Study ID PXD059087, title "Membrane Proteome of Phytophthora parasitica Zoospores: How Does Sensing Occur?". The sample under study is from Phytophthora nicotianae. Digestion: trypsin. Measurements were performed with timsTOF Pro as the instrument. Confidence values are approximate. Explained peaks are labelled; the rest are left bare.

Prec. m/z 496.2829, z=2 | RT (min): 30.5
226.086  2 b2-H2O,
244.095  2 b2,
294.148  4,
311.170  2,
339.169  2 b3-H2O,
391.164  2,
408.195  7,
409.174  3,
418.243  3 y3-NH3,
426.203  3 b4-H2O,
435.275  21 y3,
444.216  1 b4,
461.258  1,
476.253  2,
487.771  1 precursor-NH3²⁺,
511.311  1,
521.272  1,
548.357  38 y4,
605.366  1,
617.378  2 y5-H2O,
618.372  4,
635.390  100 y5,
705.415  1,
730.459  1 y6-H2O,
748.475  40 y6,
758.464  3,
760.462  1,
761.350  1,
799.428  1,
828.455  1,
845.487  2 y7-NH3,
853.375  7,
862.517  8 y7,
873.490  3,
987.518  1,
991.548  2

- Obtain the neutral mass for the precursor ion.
  Subtract 1.00728 from the m/z and multiply the result by 2: 990.551 Da.

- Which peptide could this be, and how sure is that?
  ENISIFLR
Chance of being right: 0.99
Alternative assignments: none found

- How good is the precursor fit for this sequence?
  The computed m/z is 496.2822; the error is therefore +1.4 ppm.

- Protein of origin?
  Ras GTPase-activating protein rng2 (AM587_10015355, A0A0W8CA26), residues 116 to 123 (other genes whose proteins hold it: 2).

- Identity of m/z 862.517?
  m/z 862.517 = y7; the last 7 residues (NISIFLR), charge 1+.